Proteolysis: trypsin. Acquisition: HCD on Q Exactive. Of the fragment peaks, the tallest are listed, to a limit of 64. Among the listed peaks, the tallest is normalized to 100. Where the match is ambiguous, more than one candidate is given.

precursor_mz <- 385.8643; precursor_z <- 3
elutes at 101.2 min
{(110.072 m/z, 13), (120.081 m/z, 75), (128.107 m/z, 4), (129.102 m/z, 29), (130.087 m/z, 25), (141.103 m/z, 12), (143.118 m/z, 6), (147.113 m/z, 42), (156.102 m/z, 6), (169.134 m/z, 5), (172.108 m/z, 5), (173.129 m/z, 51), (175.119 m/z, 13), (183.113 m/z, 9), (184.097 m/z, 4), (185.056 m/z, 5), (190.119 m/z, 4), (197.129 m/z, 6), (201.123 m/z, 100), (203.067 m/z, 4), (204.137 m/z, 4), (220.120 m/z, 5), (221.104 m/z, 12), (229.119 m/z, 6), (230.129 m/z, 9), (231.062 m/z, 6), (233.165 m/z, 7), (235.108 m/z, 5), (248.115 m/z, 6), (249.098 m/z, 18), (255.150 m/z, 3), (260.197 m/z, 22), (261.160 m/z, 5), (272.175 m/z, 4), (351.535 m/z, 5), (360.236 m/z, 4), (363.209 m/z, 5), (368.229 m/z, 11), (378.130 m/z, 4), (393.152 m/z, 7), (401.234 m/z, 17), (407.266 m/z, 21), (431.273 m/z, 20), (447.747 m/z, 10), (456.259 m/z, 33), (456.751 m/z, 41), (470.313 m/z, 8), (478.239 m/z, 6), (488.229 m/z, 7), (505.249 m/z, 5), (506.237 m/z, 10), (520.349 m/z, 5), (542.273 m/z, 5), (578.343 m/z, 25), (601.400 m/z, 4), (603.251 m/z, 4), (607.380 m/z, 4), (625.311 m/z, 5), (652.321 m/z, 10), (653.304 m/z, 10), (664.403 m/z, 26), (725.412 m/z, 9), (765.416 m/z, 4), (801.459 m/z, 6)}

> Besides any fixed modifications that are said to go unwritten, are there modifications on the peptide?
Yes, the peptide carries carbamidomethylation on K8.

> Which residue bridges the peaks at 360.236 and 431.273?
Subtraction gives 71.037, which matches the residue mass of alanine (A) (71.037).

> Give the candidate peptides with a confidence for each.
1. SLDDFFAK(+57.02)R - 0.90

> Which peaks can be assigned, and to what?
175.119 y1
360.236 y2
431.273 y3
578.343 y4
725.412 y5
363.209 y5^2+
478.239 y7^2+
201.123 b2
172.108 y2-NH3^2+
183.113 b2-H2O
173.129 a2
378.130 int(DDF)
120.081 immonium F

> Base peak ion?
The ion b2 accounts for m/z 201.123: the first 2 residues (SL), charge 1+.

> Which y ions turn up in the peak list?
y1, y2, y3, y4, y5 and y7.

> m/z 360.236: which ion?
At m/z 360.236: y2, corresponding to the last 2 residues (KR), charge 1+.